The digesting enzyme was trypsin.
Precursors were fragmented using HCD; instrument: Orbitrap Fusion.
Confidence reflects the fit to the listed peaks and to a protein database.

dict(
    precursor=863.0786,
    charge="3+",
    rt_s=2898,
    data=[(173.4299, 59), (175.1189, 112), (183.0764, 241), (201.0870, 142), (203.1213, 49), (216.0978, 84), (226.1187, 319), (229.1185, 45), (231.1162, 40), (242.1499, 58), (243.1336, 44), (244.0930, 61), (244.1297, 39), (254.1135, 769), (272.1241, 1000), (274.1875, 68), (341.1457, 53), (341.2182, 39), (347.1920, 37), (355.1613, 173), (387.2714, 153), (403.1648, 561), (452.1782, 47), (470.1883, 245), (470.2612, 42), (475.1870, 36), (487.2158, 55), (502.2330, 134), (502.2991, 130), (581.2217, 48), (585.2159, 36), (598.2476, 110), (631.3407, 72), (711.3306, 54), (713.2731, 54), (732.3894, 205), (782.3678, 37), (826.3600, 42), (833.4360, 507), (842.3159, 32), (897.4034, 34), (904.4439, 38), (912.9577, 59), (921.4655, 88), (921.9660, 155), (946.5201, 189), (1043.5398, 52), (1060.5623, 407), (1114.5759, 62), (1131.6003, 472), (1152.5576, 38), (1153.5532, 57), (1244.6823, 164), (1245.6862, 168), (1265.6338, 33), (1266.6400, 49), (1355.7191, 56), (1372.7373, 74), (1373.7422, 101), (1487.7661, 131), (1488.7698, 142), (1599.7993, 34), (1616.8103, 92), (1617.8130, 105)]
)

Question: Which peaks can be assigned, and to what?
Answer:
ion	m/z
y(1)	175.1189
b(2)-H2O	183.0764
b(2)	201.0870
internal-MV-CO	203.1213
internal-DQ-CO	216.0978
internal-PQ	226.1187
internal-VE	229.1185
internal-MV	231.1162
internal-QL	242.1499
internal-DQ	244.0930
a(3)	244.1297
b(3)-H2O	254.1135
b(3)	272.1241
y(2)	274.1875
internal-DPQ	341.1457
internal-PQE	355.1613
y(3)	387.2714
b(4)	403.1648
internal-EDPQ	470.1883
internal-MVED	475.1870
b(5)	502.2330
y(4)	502.2991
internal-PQEDQ	598.2476
y(5)	631.3407
internal-PQEDQL	711.3306
y(6)	732.3894
y(7)	833.4360
y(16)-NH3^2+	912.9577
y(16)^2+	921.4655
y(16)^2+ isotope	921.9660
y(8)	946.5201
y(9)-NH3	1043.5398
y(9)	1060.5623
y(10)-NH3	1114.5759
y(10)	1131.6003
y(11)	1244.6823
y(11) isotope	1245.6862
y(12)-NH3	1355.7191
y(12)	1372.7373
y(12) isotope	1373.7422
y(13)	1487.7661
y(13) isotope	1488.7698
y(14)-NH3	1599.7993
y(14)	1616.8103
y(14) isotope	1617.8130

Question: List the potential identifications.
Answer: [Acetyl]-ASAMVEDPQEDQLANLTTEDIVR
Match confidence: 0.99